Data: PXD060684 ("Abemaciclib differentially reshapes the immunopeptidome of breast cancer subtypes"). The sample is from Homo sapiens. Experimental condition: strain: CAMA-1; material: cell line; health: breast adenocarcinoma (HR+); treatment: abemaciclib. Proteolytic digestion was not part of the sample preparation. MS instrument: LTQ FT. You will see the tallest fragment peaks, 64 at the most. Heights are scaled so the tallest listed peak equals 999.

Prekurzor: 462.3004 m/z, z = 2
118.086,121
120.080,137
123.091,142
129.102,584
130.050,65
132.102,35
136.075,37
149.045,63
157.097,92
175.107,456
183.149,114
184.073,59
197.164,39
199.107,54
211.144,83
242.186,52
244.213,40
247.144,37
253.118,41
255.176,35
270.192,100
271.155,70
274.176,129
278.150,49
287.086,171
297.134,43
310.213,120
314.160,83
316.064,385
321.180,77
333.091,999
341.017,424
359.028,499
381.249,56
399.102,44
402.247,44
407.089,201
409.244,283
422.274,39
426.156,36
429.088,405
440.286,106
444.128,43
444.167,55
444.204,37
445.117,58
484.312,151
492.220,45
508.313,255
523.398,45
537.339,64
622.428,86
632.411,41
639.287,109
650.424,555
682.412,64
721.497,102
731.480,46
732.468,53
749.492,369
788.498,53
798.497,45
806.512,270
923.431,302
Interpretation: KIPTPIVGV - 0.99
Mods: none; Elemental formula: C44H78N10O11; Bond coverage: 6 of 8; Protein match: Poly(A) polymerase alpha (PAPOLA, P51003); Organism: Homo sapiens; Measured neutral mass: 922.586 Da; Residues the ladder does not order: K1-I2, P3-T4
Peaks accounted for: 650.424 (b6); 175.107 (y2); 749.492 (b7); 409.244 (internal IPTP); 806.512 (b8); 508.313 (internal PTPIV); 484.312 (y5); 274.176 (y3); 118.086 (y1); 310.213 (internal PIV); 440.286 (b4); 721.497 (a7); 157.097 (y2-H2O); 622.428 (a6); 682.412 (y7); 537.339 (b5); 788.498 (b8-H2O); 732.468 (b7-NH3); 242.186 (b2); 731.480 (b7-H2O); 632.411 (b6-H2O); 422.274 (b4-H2O)